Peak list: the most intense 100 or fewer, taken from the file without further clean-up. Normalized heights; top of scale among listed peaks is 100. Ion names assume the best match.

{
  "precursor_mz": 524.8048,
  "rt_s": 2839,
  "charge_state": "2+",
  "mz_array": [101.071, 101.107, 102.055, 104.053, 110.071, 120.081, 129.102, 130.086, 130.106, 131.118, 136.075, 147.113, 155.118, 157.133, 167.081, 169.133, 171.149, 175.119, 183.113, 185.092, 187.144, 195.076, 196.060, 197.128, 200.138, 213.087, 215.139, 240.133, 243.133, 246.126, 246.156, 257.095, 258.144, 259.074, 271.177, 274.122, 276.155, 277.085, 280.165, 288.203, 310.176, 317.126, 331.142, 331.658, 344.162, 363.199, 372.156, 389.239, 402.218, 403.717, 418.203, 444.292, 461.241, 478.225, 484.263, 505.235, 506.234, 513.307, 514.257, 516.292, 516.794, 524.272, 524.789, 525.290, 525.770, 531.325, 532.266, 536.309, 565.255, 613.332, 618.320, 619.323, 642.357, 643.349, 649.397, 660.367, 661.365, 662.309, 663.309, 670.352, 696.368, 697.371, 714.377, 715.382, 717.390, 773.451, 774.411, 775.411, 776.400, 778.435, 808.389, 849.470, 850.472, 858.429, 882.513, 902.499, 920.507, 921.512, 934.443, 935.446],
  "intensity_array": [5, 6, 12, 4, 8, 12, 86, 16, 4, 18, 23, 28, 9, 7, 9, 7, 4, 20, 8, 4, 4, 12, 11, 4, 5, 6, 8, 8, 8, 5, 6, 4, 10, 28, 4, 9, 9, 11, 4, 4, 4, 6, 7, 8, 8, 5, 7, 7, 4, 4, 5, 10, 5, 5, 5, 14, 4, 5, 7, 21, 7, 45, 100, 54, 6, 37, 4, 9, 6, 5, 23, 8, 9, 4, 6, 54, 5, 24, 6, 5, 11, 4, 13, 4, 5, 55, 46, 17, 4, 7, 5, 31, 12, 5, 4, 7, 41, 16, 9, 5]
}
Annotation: 147.113 -> y1 | 276.155 -> y2 | 389.239 -> y3 | 536.309 -> y4 | 649.397 -> y5 | 778.435 -> y6 | 849.470 -> y7 | 920.507 -> y8 | 200.138 -> b2 | 271.177 -> b3 | 513.307 -> b5 | 660.367 -> b6 | 773.451 -> b7 | 902.499 -> b8 | 129.102 -> y1-H2O | 130.086 -> y1-NH3 | 258.144 -> y2-H2O | 183.113 -> b2-NH3 | 642.357 -> b6-H2O | 643.349 -> b6-NH3 | 101.107 -> a1 | 516.292 -> parent-NH3^2 | 461.241 -> int AEIF | 102.055 -> Imm-E | 120.081 -> Imm-F | 130.106 -> y1-H2O+i | 516.794 -> parent-NH3^2+i | 661.365 -> b6+i | 850.472 -> y7+i | 921.512 -> y8+i
Top candidate: KAAEIFLEK
Confidence in the match: 50%
Alternative assignments: KAAELFLEK [50%]
Precursor neutral mass: 1047.595 Da
Probably co-isolated: LC(cam)GVLSGGER/2 at m/z 524.27, with 175.119 -> y1 | 274.122 -> b2 | 331.142 -> b3 | 418.203 -> y4 | 505.235 -> y5 | 618.320 -> y6 | 717.390 -> y7 | 774.411 -> y8 | 934.443 -> y9

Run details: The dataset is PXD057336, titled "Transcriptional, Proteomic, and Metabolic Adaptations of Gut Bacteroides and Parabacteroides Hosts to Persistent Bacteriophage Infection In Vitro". Digestion enzyme: trypsin. Tandem mass spectra were obtained on Orbitrap Exploris 480 by means of HCD fragmentation.